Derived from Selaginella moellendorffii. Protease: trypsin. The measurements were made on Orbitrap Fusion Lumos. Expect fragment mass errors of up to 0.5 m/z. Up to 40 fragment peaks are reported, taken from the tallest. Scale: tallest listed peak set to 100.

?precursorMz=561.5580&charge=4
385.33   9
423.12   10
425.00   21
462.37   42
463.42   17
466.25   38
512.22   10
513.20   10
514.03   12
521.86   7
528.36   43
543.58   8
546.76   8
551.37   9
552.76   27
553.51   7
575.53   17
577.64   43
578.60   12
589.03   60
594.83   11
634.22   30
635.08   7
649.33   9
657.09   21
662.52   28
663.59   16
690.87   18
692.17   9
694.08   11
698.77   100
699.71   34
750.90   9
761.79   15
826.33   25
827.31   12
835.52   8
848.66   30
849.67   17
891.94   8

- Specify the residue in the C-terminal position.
  That is arginine (R).

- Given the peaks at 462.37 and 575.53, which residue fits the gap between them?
  Subtraction gives 113.16, which matches the residue mass of leucine or isoleucine (L/I) (113.08).

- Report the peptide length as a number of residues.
  19 residues.

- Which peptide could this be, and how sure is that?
  AHVVHPITAVQLEWSLWTR
Match probability: 99%

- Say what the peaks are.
  462.37  y3
575.53  y4
662.52  y5
848.66  y6
425.00  y6++
577.64  b11++
634.22  b12++
698.77  b13++
466.25  b13+++
528.36  b14+++
891.94  b16++
657.09  b17+++
826.33  b15-H2O++
463.42  y3 13C
849.67  y6 13C